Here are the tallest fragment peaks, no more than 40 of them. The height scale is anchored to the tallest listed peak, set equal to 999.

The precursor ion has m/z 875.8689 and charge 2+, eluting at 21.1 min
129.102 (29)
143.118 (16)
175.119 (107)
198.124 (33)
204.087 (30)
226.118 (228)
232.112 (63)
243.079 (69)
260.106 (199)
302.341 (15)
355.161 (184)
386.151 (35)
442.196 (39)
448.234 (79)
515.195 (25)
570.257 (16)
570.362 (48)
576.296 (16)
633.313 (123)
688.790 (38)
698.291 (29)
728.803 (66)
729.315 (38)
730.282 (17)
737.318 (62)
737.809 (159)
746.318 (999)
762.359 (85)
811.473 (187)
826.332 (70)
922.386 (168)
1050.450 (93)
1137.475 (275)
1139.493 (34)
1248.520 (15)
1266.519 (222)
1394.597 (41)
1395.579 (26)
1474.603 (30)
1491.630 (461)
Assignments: y1 +R 175.12; y3 +C[+57.0215]I 448.23; y4 +Q 576.30; y5 +G 633.31; y6 +E 762.36; y7 +C[+57.0215] 922.39; y8 +Q 1050.45; y9 +S 1137.48; y10 +E 1266.52; y12 +PQ 1491.63; y12++ 746.32; y13++ +C[+57.0215] 826.33; b2 +VC[+57.0215] 260.11; y10-H2O 1248.52; y11-H2O++ 688.79; y12-NH3 1474.60; y12-H2O++ 737.32; y12-NH3++ 737.81; a2 232.11; internal PQ-CO 198.12; internal PQ 226.12; internal PQE 355.16; internal C[+57.0215]PQ 386.15; internal PQES 442.20; internal C[+57.0215]PQE 515.20; internal PQESQC[+57.0215] 730.28
Peptide call: VC[+57.0215]PQESQC[+57.0215]EGQC[+57.0215]IR (confidence 0.99)
Molecular formula: C67H111N23O26S3; Precursor error: -0.0 ppm; Intensity explained: 86%; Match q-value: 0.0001; Precursor neutral mass: 1749.723 Da

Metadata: Proteolysis was carried out with trypsin.